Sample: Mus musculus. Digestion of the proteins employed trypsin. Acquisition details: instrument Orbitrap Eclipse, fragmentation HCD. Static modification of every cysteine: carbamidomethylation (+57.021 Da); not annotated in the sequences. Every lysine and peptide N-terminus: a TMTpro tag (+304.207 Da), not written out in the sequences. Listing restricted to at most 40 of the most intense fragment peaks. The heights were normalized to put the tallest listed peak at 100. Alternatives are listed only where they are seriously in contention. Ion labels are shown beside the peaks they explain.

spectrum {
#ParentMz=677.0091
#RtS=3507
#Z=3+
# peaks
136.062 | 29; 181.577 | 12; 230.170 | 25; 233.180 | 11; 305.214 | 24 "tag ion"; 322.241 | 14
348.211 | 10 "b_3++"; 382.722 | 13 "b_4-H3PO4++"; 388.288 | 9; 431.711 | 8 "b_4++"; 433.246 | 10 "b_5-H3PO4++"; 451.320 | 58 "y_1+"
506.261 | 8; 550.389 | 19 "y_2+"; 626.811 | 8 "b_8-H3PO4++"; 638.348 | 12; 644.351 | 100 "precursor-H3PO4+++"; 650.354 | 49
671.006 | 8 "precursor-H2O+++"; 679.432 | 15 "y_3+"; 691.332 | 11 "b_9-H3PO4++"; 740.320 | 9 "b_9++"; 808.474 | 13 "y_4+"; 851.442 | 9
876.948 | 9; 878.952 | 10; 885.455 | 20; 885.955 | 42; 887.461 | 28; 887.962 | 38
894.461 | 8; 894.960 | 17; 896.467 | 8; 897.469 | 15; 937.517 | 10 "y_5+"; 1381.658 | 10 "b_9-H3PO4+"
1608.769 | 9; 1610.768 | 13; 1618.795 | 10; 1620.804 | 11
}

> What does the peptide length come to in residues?
11 residues.

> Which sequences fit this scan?
FSRS(ph)TEEEEVK, strong, 90%; alternatively FS(ph)RSTEEEEVK, very weak, 5%
Same sequence; the site is what is uncertain.

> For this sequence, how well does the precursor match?
Expected m/z 677.0093; deviation -0.4 ppm.